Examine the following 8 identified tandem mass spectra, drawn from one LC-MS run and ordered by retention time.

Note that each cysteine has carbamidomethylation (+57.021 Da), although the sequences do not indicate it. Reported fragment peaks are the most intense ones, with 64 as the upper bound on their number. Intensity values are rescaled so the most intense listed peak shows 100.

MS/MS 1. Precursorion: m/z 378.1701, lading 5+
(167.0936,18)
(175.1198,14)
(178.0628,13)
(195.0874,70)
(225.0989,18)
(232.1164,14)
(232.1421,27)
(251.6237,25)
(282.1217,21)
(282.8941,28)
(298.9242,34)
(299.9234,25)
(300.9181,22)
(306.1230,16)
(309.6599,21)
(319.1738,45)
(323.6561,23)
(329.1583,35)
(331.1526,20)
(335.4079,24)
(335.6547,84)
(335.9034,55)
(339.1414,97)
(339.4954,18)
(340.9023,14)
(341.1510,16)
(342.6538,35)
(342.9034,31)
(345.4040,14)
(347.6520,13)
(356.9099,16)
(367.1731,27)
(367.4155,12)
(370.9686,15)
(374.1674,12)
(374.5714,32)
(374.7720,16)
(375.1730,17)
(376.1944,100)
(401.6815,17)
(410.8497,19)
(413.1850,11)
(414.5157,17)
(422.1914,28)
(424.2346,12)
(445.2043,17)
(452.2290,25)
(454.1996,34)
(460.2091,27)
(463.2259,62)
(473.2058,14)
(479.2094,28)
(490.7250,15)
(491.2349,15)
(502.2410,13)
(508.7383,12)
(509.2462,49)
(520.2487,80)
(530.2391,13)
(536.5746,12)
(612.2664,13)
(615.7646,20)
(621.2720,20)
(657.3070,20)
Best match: HGSGLGHSSSHGQ[+0.9840]HGSGSGR
Confidence: 0.95
Modified residues: deamidation on Q13
Formula: C73H111N31O29
Theoretical neutral mass: 1885.8164 Da
Precursor error: -1.2 ppm
Residues whose order the peaks leave open: H1-G2, G12-Q13
Ion assignments: a2 = 167.0936; y1 = 175.1198; b2 = 195.0874; HS internal = 225.0989; y5^2 = 232.1164; y2 = 232.1421; y6-H2O^2 = 251.6237; b3 = 282.1217; y3 = 319.1738; b7^2 = 323.6561; y7^2 = 329.1583; b4 = 339.1414; b8^2 = 367.1731; precursor-H2O^5 = 374.5714; precursor-NH3^5 = 374.7720; y4 = 376.1944; b9-H2O^2 = 401.6815; b13^3 = 410.8497; y9-H2O^2 = 413.1850; y13^3 = 414.5157; y9^2 = 422.1914; a5 = 424.2346; b10-H2O^2 = 445.2043; b5 = 452.2290; b10^2 = 454.1996; y5 = 463.2259; y15^3 = 479.2094; y10^2 = 490.7250; b6-H2O = 491.2349; y6-H2O = 502.2410; b6 = 509.2462; y6 = 520.2487; y13-H2O^2 = 612.2664; b13^2 = 615.7646; y13^2 = 621.2720; y7 = 657.3070

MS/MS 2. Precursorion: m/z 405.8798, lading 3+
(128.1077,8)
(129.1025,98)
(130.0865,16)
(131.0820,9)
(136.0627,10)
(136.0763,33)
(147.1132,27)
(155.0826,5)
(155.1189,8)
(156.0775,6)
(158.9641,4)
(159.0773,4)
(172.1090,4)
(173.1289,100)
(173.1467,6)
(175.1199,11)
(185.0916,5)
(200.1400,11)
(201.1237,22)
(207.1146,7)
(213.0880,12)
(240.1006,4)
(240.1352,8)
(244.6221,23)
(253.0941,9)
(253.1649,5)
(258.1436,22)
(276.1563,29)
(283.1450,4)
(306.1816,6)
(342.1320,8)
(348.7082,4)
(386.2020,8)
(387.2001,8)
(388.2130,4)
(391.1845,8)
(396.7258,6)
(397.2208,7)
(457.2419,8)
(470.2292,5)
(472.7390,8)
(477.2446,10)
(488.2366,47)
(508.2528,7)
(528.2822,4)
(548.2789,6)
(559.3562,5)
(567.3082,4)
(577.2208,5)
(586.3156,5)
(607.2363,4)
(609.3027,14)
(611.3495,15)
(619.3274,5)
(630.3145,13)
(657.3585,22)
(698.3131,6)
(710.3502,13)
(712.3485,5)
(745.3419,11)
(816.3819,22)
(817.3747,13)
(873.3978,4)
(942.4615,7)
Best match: SLAKADAAPDEK
Confidence: 0.99
Modified residues: none
Formula: C51H86N14O20
Theoretical neutral mass: 1214.6143 Da
Precursor error: +2.7 ppm
Residues whose order the peaks leave open: S1-L2
Ion assignments: y1-H2O = 129.1025; y1-NH3 = 130.0865; y1 = 147.1132; a2 = 173.1289; PD-CO internal = 185.0916; AK internal = 200.1400; b2 = 201.1237; PD internal = 213.0880; AAP internal = 240.1352; y4^2 = 244.6221; y2-H2O = 258.1436; y2 = 276.1563; PDE internal = 342.1320; AKAD internal = 386.2020; y3 = 391.1845; y4-H2O = 470.2292; y9^2 = 472.7390; y4 = 488.2366; y10^2 = 508.2528; b6 = 586.3156; y6 = 630.3145; b7 = 657.3585; y7 = 745.3419; y8 = 816.3819

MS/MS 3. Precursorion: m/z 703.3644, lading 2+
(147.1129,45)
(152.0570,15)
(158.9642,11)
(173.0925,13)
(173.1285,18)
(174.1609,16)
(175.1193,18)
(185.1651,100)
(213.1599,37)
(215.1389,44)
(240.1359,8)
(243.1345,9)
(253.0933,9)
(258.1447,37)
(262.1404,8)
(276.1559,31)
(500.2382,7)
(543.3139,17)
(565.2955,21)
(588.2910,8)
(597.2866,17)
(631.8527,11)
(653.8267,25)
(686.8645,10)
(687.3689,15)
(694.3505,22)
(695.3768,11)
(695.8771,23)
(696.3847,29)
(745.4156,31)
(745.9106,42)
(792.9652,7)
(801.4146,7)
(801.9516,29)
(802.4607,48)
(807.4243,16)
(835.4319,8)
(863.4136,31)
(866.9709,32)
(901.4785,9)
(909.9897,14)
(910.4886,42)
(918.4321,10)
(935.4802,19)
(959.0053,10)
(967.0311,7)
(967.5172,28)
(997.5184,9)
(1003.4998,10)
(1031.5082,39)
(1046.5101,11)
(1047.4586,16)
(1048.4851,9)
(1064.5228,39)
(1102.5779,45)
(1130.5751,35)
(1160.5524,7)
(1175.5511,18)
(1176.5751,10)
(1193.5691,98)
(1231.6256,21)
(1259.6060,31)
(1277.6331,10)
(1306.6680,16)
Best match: VIEEQLEPAVEK + a sodium ion in place of a proton (+21.982 Da) (site open)
Confidence: 0.90
Ion assignments: y1 = 147.1129; a2 = 185.1651; b2 = 213.1599; IE-CO internal = 215.1389; IE internal = 243.1345; y2-H2O = 258.1447; y2 = 276.1559; IEEQ internal = 500.2382; y5 = 543.3139; y10^2 = 597.2866; y11^2 = 653.8267; y7 = 807.4243; b7 = 863.4136; y8 = 935.4802; b9 = 1031.5082; y9-H2O = 1046.5101; y9 = 1064.5228; a10 = 1102.5779; b10 = 1130.5751; y10-H2O = 1175.5511; y10 = 1193.5691; a11 = 1231.6256; b11 = 1259.6060

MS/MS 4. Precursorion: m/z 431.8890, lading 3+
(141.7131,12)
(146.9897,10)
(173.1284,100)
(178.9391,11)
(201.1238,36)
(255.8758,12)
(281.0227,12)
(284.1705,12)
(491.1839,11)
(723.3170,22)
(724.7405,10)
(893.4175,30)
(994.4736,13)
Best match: TVVTGIEM[+31.9898]FHK
Confidence: 0.85
Modified residues: dioxidation on M8
Formula: C57H92N14O18S
Theoretical neutral mass: 1292.6435 Da
Precursor error: +1.3 ppm
Residues whose order the peaks leave open: T1-V2, G5-I6, E7-F9, H10-K11
Ion assignments: a2 = 173.1284; b2 = 201.1238; y2 = 284.1705; y5 = 723.3170; y7 = 893.4175; y8 = 994.4736

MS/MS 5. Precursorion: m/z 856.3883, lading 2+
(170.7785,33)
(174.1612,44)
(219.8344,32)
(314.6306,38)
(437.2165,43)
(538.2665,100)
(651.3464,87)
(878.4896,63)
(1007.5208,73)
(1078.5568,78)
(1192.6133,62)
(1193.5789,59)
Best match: AGDM[+15.9949]ENAENILTVM[+31.9898]R
Confidence: 0.85
Modified residues: oxidation on M4 and dioxidation on M14
Formula: C67H114N20O28S2
Theoretical neutral mass: 1710.7553 Da
Precursor error: +3.9 ppm
Residues whose order the peaks leave open: A1-E5, N9-I10, V13-R15
Ion assignments: y3 = 437.2165; y4 = 538.2665; y5 = 651.3464; y7 = 878.4896; y8 = 1007.5208; y9 = 1078.5568; y10 = 1192.6133

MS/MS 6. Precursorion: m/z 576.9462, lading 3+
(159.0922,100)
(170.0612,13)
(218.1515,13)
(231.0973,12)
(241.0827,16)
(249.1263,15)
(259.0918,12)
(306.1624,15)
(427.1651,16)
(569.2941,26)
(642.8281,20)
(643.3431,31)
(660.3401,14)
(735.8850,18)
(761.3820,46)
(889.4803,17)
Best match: EEWFFTKTEELNR
Confidence: 0.99
Modified residues: none
Formula: C79H113N19O25
Theoretical neutral mass: 1727.8155 Da
Precursor error: +0.7 ppm
Residues whose order the peaks leave open: F5-T6, E9-R13
Ion assignments: immonium W = 159.0922; a2 = 231.0973; b2-H2O = 241.0827; FT internal = 249.1263; b2 = 259.0918; b3-H2O = 427.1651; y9^2 = 569.2941; y10^2 = 642.8281; y5 = 660.3401; y11^2 = 735.8850; y6 = 761.3820; y7 = 889.4803

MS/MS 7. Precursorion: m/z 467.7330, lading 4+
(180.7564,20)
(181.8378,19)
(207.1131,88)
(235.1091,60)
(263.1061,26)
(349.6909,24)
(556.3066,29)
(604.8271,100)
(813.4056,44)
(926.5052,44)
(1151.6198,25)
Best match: AYDFYPGKIDVHWTR
Confidence: 0.90
Modified residues: none
Formula: C89H122N22O23
Theoretical neutral mass: 1866.9053 Da
Precursor error: -1.3 ppm
Residues whose order the peaks leave open: A1-Y2, D3-Y5, G7-I9, V11-R15
Ion assignments: a2 = 207.1131; b2 = 235.1091; DF internal = 263.1061; y5^2 = 349.6909; y9^2 = 556.3066; y10^2 = 604.8271; y6 = 813.4056

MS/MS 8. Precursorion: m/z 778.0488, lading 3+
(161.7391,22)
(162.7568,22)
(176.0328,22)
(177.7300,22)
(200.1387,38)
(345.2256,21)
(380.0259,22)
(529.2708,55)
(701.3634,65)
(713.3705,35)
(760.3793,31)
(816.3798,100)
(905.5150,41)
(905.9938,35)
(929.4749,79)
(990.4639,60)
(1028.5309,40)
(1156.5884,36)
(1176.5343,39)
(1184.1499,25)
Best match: RSDLGPSYGGWQVLDATPQER
Confidence: 0.90
Modified residues: none
Formula: C101H154N30O34
Theoretical neutral mass: 2331.1244 Da
Precursor error: +0.1 ppm
Residues whose order the peaks leave open: R1-G5, P6-S7, Y8-G10, A16-R21
Ion assignments: b5 = 529.2708; y6 = 701.3634; b7 = 713.3705; y7 = 816.3798; y8 = 929.4749; b10 = 990.4639; y9 = 1028.5309; y10 = 1156.5884; b11 = 1176.5343

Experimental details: Species of origin: Homo sapiens. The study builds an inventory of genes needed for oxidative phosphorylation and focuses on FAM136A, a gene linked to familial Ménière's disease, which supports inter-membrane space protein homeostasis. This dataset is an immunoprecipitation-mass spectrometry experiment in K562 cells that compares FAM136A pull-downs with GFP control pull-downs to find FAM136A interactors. Proteins were cut into peptides with trypsin. Fragmentation was carried out by HCD, with Orbitrap Exploris 480 as the instrument.